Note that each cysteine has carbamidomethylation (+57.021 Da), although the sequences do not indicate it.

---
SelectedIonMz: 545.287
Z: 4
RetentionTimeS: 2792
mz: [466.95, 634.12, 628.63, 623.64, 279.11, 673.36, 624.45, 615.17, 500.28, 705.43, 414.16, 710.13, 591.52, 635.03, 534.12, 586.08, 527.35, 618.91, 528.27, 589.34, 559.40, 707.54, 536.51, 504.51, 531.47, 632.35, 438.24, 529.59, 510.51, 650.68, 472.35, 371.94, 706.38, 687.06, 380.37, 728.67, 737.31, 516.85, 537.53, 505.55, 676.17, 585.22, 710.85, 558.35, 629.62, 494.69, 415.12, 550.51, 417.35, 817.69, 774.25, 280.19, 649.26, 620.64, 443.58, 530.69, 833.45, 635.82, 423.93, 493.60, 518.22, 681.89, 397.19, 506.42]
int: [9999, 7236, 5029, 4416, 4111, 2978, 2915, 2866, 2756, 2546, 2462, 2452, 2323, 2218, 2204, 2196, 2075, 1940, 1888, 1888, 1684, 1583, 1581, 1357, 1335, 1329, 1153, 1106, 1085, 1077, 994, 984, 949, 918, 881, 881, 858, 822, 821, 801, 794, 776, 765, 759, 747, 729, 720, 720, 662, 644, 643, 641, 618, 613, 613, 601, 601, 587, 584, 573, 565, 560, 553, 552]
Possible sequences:
1) RQEMSKDLEEVKAKVQPY, confident
Modifications: none
Chemical formula: C94H156N26O31S
Calculated monoisotopic mass: 2177.1151 Da
Intensity explained: 44%
Backbone bonds with an ion: 10 of 17
Measured neutral mass: 2177.119 Da
Order not fixed by the main ion series: R1-E3, L8-E9, A13-Q16, P17-Y18
What each peak is:
- y2+ +PY, 279.11
- y6+, 705.43
- y7+ +K, 833.45
- y8++ +V, 466.95
- y9++ +E, 531.47
- y12++ +DLE, 710.13
- y14++ +SK, 817.69
- b3+ +RQE, 414.16
- b5+ +MS, 632.35
- b7++ +KD, 438.24
- b9++ +LE, 559.40
- b10++ +E, 623.64
- b11++ +V, 673.36
- b12++ +K, 737.31
- b3-NH3+, 397.19
- y5+ or b16+++, 634.12
- b3+ iso1, 415.12
- y6+ iso1, 706.38

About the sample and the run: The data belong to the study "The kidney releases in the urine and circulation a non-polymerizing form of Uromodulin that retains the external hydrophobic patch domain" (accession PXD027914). Sample: Homo sapiens. Sample conditions: method: Orbitrap Fusion Lumos, chymotrypsin digest, CID. Proteolytic enzyme: chymotrypsin. These are CID spectra. MS2 resolution: low (0.5 m/z tolerance).